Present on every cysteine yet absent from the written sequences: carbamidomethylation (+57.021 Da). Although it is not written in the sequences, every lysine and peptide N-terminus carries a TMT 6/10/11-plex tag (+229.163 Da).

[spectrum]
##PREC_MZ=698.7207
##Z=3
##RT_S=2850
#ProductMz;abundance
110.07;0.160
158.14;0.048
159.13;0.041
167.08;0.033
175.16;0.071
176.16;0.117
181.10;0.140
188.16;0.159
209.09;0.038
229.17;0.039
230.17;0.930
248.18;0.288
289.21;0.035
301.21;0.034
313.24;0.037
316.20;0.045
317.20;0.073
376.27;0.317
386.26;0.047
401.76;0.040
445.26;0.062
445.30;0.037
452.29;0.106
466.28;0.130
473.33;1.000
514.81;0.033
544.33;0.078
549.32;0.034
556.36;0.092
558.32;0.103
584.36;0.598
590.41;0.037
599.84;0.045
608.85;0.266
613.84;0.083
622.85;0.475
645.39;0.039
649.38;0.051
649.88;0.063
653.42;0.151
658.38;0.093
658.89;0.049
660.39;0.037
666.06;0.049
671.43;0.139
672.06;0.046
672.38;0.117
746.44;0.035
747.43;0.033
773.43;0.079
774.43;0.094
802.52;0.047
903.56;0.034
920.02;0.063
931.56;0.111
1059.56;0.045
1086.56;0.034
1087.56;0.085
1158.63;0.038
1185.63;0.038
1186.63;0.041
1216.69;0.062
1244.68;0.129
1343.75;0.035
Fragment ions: [(376.27, "y1"), (473.33, "y2"), (317.20, "b1"), (445.26, "b2"), (802.52, "b3"), (401.76, "b3++"), (931.56, "b4"), (466.28, "b4++"), (514.81, "b5++"), (558.32, "b6++"), (1244.68, "b7"), (622.85, "b7++"), (1343.75, "b8"), (672.38, "b8++"), (556.36, "y3-H3PO4"), (653.42, "y4-H3PO4"), (549.32, "b6-H2O++"), (613.84, "b7-H2O++"), (289.21, "a1"), (903.56, "a4"), (1216.69, "a7"), (666.06, "p-H3PO4+++"), (584.36, "int(KEP)"), (230.17, "intact tag")]
Potential peptides:
1. SQKEPSEVPT[+79.9663]PK 99%
Molecular formula: C81[13C]12H156N18[15N]3O30P
Matched intensity: 62%
Bond coverage: 10 of 11
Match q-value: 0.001
Protein: High mobility group protein HMG-I/HMG-Y (HMGA1, P17096)
Species: Homo sapiens

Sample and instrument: Sample: Homo sapiens. Sample details: strain: KKU-100; material: biliary tract cancer cells; extract: IMAC phosphopeptide enrichment. The proteins were cleaved with trypsin. Mass spectrometer: Q Exactive.